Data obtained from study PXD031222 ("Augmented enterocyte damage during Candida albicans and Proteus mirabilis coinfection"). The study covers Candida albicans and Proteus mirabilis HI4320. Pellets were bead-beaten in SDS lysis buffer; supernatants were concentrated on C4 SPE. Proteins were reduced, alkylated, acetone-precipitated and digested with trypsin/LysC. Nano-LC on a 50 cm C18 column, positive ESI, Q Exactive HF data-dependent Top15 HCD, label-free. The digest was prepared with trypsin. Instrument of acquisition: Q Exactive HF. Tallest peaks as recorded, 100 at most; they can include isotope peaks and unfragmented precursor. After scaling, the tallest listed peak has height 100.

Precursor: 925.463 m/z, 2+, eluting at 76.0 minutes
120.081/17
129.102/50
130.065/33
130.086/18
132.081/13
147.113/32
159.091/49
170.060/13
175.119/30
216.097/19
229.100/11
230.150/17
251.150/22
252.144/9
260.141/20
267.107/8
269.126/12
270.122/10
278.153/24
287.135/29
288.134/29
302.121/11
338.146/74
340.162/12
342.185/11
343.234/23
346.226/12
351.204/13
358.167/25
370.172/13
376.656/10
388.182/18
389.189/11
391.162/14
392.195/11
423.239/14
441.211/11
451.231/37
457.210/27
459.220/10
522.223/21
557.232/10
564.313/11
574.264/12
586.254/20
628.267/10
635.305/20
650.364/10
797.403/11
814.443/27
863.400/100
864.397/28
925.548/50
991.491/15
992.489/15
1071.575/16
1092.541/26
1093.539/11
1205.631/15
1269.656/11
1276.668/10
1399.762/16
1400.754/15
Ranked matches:
1. WTSQAAITKPMLDEMK (0.99)
PTMs: none
Explained intensity: 51%
Protein match: O-antigen chain length determinant (wzz, B4F1Q0)
Organism: Proteus mirabilis
Stretches of unproven order: W1-T2, S3-A5, P10-M11, D13-E14
Fragment assignments:
129.102 → y1-H2O
130.086 → y1-NH3
147.113 → y1
159.091 → imm. W
260.141 → a2
269.126 → internal SQA-H2O
270.122 → b2-H2O
278.153 → y2
287.135 → internal SQA
288.134 → b2
342.185 → internal PML
343.234 → internal ITK
388.182 → internal TSQA
457.210 → internal PMLD
522.223 → y4
557.232 → b5-NH3
574.264 → b5
586.254 → internal PMLDE
628.267 → b6-NH3
635.305 → y5
863.400 → y7
864.397 → y7 isotope
991.491 → y8
992.489 → y8 isotope
1092.541 → y9
1093.539 → y9 isotope
1205.631 → y10
1276.668 → y11